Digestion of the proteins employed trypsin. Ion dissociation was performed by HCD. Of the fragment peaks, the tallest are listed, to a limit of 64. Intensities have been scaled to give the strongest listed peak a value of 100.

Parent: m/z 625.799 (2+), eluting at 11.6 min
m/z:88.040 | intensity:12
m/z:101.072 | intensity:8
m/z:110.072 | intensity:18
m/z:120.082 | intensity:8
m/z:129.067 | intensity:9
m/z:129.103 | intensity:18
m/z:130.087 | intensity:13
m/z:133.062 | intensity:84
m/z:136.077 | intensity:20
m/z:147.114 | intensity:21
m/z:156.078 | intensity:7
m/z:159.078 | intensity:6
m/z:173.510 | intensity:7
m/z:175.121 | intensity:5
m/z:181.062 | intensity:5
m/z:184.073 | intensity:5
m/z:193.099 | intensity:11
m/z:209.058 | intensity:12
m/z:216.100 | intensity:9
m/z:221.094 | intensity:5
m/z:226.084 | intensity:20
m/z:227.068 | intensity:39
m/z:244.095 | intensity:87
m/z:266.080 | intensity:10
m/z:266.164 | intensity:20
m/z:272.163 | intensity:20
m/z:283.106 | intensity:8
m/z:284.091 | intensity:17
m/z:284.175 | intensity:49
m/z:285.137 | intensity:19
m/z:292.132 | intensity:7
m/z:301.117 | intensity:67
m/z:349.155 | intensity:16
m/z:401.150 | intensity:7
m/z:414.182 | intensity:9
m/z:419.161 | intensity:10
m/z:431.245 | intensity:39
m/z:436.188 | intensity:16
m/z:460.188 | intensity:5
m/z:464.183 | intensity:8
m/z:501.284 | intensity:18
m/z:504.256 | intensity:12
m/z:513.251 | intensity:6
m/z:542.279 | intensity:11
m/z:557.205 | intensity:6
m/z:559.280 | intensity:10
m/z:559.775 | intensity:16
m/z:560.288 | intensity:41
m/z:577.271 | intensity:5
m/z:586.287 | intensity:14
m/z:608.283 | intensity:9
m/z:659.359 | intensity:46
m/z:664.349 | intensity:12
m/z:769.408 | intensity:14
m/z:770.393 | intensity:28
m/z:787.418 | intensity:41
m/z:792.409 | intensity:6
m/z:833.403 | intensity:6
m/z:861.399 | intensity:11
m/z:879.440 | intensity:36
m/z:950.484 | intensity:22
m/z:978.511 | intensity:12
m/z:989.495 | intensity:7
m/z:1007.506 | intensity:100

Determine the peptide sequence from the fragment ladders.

In neutral form, the 2+ precursor at m/z 625.799 has a mass of 1249.583 Da.

y ladder as read from the C-terminus, with water plus a proton (19.018) as the base:
y1 147.114: +128.096 = K
y2 284.175: +137.061 = H
y3 431.245: +147.070 = F
y4 560.288: +129.043 = E
y5 659.359: +99.071 = V
y6 787.418: +128.059 = Q
y7 950.484: +163.066 = Y
y8 1007.506: +57.022 = G
Intact peptide (MH+) less the final y ion: 243.08 = tentatively D + Q, or E + N, or G + W, order unknown

The b series goes from the N-terminus, and its starting value is a proton (1.007):
b2 244.095: +243.088 = tentatively D + Q, or E + N, or G + W, order unknown
b3 301.117: +57.022 = G
b4 464.183: +163.066 = Y

These singly charged ions give only part of the sequence: [243.088 Da]GYQVEFHK.

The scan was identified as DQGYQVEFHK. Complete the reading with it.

243.088 Da is DQ, whose residues add up to 243.086.
The whole peptide comes to 1249.573 Da, against 1249.583 measured.

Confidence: almost certain, 99%
Assignments: 88.04: a1 | 101.07: imm. Q | 110.07: imm. H | 120.08: imm. F | 129.10: y1-H2O | 130.09: y1-NH3 | 136.08: imm. Y | 147.11: y1 | 193.10: int(GY-CO) | 216.10: a2 | 221.09: int(GY) | 226.08: b2-H2O | 227.07: b2-NH3 | 244.10: b2 | 266.16: y2-H2O | 283.11: b3-H2O | 284.09: b3-NH3 | 284.18: y2 | 285.14: int(FH) | 292.13: int(YQ) | 301.12: b3 | 349.16: int(QGY) | 414.18: int(EFH) | 431.25: y3 | 436.19: a4 | 464.18: b4 | 504.26: y8(2+) | 513.25: int(VEFH) | 542.28: y4-H2O | 559.28: y9-H2O(2+) | 559.78: y9-NH3(2+) | 560.29: y4 | 659.36: y5 | 769.41: y6-H2O | 770.39: y6-NH3 | 787.42: y6 | 950.48: y7 | 989.50: y8-H2O | 1007.51: y8